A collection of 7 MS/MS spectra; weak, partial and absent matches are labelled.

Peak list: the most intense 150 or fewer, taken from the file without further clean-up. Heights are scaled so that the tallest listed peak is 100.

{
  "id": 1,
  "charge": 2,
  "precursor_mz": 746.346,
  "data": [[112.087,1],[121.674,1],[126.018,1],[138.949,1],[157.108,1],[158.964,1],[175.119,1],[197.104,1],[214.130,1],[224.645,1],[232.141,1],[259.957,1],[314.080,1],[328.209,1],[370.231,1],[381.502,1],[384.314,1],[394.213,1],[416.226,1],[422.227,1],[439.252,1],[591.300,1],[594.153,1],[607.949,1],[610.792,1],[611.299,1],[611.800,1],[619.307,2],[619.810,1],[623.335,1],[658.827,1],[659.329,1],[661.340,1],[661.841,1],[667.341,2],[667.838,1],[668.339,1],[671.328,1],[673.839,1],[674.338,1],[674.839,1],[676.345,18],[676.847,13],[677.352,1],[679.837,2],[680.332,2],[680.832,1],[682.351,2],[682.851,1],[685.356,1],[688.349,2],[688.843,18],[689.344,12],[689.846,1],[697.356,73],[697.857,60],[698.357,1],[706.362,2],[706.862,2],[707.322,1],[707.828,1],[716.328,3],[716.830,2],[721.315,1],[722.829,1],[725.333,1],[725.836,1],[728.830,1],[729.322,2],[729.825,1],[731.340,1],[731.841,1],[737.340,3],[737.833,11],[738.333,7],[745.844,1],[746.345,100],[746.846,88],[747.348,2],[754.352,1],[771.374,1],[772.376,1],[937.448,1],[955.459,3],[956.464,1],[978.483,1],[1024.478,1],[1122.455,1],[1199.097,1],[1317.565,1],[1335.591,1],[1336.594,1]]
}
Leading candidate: unknown

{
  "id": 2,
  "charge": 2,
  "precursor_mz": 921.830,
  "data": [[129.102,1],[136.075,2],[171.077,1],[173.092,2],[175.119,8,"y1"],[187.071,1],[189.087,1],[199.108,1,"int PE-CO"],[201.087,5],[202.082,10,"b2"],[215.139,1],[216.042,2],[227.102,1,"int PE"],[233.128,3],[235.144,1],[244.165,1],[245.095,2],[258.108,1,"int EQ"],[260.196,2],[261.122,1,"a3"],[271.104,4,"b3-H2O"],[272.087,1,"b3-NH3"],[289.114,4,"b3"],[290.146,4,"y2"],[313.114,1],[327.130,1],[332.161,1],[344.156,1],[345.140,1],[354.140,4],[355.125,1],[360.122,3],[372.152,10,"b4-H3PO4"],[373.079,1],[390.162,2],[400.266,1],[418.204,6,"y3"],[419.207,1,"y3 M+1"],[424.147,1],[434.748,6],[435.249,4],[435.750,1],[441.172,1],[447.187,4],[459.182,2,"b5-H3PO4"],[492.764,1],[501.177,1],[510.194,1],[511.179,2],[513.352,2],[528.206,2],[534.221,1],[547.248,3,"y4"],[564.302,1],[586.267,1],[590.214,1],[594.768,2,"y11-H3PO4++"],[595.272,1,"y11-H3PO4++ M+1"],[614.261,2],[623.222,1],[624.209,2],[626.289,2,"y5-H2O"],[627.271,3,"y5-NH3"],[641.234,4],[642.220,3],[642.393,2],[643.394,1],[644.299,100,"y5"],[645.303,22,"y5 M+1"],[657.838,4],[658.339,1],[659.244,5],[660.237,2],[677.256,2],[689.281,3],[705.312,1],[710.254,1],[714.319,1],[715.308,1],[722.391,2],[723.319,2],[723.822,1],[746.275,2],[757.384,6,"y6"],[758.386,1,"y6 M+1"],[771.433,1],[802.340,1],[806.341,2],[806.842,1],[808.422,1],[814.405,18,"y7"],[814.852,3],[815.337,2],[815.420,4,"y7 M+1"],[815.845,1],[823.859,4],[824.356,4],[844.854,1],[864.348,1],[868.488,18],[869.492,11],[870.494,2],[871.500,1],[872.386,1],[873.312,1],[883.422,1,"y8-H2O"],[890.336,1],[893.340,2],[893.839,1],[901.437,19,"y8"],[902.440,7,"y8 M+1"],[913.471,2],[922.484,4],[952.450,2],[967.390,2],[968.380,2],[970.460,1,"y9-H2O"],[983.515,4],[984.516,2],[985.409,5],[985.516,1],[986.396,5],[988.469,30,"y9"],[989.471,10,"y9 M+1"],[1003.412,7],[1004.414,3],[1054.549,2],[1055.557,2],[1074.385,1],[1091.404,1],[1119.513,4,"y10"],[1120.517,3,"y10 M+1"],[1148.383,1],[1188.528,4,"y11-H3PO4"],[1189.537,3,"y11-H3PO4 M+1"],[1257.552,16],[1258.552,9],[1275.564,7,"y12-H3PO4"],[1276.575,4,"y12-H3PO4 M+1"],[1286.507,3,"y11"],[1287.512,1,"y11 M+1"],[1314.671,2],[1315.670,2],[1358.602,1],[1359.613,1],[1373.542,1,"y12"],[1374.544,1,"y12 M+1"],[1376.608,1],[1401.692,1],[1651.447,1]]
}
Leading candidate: SNST[+79.9663]SS[+79.9663]MSSGLPEQDR 0.65 or SNS[+79.9663]TSS[+79.9663]MSSGLPEQDR 0.15 or SNSTS[+79.9663]S[+79.9663]MSSGLPEQDR 0.15
Same sequence; the site is what is uncertain.

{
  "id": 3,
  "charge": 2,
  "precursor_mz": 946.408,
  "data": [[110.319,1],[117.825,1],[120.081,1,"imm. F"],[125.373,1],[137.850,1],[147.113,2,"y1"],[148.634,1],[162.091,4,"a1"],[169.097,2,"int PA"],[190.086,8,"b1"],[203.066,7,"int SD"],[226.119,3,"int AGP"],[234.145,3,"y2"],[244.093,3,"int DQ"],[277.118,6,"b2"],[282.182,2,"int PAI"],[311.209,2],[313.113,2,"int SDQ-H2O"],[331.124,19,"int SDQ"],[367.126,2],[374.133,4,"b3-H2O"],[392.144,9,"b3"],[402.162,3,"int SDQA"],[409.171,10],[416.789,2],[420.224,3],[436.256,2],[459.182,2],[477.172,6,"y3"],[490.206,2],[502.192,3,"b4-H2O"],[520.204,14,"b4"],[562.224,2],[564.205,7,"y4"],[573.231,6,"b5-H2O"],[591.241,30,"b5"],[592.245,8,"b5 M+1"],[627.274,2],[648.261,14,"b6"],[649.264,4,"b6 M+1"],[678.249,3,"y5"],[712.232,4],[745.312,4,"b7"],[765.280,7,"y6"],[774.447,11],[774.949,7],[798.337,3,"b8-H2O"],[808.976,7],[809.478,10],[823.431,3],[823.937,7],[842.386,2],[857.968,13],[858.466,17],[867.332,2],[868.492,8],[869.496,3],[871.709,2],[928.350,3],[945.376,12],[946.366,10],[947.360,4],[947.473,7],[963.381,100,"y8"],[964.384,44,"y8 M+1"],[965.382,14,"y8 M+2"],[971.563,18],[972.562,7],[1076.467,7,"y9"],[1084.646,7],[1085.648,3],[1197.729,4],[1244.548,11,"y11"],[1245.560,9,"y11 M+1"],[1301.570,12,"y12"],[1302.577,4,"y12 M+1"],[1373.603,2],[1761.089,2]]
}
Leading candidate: [+42.0106]-FSDQAGPAIPTSNSY[+79.9663]SK 0.99
Modified residues: acetylation on the N-terminus and phosphorylation on Y15; Molecular formula: C79H119N20O32P; Residues the ladder does not order: P10-T11

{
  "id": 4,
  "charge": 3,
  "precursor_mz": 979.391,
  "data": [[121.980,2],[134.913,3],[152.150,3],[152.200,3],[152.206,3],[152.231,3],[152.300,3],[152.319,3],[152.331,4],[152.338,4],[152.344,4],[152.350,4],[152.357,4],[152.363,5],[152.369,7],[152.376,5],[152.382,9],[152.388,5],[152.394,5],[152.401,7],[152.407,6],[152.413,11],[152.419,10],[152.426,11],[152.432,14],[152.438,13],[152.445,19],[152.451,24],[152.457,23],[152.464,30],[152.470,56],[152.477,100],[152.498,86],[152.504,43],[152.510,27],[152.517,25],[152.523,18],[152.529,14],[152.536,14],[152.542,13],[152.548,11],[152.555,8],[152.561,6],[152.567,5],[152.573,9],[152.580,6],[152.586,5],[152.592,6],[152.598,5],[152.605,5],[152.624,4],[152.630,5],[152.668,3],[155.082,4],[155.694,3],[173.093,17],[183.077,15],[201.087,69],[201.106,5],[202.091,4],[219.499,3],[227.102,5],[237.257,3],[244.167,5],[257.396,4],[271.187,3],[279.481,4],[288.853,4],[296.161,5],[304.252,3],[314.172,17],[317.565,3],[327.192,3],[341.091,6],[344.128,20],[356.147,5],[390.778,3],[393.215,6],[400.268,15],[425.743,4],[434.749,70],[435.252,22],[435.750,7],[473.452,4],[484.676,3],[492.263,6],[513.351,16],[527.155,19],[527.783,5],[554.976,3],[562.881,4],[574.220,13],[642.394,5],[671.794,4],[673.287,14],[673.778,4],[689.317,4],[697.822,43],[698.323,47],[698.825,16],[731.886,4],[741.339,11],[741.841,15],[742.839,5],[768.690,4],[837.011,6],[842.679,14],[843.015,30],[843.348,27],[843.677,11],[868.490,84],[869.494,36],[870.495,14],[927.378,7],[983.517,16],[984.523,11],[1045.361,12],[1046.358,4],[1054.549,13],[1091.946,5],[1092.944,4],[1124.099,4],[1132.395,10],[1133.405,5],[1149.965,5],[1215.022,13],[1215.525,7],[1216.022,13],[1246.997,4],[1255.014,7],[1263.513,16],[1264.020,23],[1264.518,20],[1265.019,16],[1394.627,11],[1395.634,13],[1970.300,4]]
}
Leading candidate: no reliable match

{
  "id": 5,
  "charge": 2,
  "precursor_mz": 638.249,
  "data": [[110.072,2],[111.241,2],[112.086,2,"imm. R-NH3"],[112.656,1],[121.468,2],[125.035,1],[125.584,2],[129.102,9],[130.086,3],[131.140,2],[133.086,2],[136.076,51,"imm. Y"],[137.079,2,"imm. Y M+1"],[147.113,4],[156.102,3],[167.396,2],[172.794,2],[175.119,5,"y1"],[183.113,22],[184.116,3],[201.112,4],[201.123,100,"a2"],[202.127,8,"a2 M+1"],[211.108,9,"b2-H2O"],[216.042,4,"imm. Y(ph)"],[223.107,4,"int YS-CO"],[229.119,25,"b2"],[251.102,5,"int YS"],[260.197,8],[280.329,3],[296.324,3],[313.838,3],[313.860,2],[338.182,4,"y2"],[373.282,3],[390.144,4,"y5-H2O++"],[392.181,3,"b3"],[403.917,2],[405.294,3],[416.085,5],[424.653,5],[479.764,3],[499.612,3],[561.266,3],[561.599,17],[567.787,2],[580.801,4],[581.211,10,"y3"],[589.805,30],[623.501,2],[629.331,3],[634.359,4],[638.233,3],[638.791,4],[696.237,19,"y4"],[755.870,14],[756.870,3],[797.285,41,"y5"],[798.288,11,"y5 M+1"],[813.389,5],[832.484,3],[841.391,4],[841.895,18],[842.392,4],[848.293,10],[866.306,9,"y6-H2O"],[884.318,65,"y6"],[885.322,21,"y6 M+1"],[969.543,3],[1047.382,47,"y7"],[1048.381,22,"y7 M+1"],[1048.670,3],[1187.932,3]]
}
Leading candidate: DIYSTDY[+79.9663]YR 0.95
Modified residues: phosphorylation on Y7; Molecular formula: C54H75N12O22P; Residues the ladder does not order: D1-I2

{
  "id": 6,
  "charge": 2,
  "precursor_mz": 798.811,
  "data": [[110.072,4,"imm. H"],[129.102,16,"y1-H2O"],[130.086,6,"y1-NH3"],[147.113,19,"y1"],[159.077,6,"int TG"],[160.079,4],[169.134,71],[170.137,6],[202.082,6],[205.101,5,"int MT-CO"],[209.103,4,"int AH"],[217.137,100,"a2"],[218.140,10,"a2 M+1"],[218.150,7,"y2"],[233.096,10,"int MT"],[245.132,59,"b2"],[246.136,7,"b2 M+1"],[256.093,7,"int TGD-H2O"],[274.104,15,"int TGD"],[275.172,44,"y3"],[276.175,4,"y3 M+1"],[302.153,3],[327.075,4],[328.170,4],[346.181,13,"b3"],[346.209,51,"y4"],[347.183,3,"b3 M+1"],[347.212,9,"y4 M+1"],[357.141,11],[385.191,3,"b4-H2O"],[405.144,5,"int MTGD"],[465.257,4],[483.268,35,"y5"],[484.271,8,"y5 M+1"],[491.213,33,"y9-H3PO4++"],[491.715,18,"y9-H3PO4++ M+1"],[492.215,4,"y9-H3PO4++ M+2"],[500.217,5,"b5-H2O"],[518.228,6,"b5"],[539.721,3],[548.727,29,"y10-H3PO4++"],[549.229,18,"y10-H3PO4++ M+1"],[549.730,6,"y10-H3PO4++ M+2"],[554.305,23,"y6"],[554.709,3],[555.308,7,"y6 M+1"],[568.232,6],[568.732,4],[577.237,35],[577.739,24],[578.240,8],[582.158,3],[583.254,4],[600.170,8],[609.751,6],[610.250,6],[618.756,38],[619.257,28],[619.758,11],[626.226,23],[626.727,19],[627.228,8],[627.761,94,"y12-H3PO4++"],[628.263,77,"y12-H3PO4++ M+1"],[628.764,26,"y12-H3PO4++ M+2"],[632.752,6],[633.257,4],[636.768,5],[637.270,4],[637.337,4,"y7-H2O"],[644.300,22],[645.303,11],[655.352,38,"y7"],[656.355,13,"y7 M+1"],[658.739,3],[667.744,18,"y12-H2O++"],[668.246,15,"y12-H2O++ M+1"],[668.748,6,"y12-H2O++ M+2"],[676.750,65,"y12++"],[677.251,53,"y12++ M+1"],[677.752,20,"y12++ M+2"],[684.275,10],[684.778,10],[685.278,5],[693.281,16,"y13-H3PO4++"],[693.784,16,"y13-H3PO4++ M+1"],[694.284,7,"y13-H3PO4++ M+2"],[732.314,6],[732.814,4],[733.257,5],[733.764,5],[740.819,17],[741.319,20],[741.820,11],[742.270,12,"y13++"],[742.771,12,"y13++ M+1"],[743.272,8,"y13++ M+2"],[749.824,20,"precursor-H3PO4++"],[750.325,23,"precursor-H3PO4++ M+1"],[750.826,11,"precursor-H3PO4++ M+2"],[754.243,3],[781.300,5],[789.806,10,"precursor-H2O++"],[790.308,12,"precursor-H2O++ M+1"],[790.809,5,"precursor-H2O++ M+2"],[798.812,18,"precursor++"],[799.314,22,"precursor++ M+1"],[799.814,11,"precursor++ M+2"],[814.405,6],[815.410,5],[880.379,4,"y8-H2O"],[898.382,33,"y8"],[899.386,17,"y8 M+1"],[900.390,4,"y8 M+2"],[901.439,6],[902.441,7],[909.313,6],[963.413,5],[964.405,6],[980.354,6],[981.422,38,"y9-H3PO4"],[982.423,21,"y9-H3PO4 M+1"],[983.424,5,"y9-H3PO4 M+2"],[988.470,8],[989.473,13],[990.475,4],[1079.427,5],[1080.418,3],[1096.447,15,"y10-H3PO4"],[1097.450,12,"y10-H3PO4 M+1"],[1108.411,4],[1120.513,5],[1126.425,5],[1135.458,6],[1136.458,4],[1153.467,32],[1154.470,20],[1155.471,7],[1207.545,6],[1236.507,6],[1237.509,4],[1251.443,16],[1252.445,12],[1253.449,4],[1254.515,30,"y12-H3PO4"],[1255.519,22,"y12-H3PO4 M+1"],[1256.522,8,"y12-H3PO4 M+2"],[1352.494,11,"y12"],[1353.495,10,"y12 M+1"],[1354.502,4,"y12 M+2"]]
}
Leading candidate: LMTGDT[+79.9663]Y[+79.9663]TAHAGAK 0.95
Modified residues: phosphorylation on T6 and phosphorylation on Y7; Molecular formula: C61H99N17O27P2S; Residues the ladder does not order: G4-D5

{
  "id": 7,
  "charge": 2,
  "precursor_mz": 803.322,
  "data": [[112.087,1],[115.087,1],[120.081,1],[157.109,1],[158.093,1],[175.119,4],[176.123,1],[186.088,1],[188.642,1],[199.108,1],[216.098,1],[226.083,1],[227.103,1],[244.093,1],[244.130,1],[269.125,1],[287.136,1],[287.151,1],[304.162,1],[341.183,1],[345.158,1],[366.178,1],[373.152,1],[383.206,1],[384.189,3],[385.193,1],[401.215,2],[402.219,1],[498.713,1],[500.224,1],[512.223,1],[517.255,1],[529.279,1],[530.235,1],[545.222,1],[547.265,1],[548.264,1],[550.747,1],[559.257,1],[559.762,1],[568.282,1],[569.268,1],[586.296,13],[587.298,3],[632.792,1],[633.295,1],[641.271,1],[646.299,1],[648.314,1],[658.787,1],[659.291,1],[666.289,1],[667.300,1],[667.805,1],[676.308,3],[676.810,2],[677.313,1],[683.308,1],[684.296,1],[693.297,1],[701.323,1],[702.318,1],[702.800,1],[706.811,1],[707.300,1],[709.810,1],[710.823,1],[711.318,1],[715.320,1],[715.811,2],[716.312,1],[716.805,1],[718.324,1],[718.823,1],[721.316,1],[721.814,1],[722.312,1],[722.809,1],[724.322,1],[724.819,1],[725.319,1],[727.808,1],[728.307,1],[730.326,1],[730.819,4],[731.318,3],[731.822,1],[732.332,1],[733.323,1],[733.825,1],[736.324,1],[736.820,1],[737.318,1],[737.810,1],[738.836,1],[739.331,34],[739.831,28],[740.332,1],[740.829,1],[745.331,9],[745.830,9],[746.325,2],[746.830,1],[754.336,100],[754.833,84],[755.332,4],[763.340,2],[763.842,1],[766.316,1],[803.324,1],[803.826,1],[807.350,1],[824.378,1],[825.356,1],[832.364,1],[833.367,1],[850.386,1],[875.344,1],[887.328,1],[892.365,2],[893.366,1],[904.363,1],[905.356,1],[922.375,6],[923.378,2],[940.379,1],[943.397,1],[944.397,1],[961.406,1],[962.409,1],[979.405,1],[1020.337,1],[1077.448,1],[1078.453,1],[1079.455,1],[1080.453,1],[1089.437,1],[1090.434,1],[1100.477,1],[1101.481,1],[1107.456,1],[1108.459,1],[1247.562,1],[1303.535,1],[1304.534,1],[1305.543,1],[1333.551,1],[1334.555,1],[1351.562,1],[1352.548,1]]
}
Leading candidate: no peptide assigned

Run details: Reanalysis of public phosphoproteomics data to estimate false localisation rate of phosphosites using a non-modifiable decoy amino acid (alanine, leucine, glycine, glutamate, aspartate, proline). These runs are a synthetic phosphopeptide library dataset with known phosphosites, used as an answer key to compare decoy-based, model-based and answer-key FLR estimates across search pipelines. Synthetic phosphopeptide library pools acquired with HCD fragmentation and Orbitrap detection on an Orbitrap Fusion; searched with TPP, MaxQuant, Mascot/ptmRS and PEAKS with decoy amino acid phosphorylation. Sample: chemically synthesised peptides.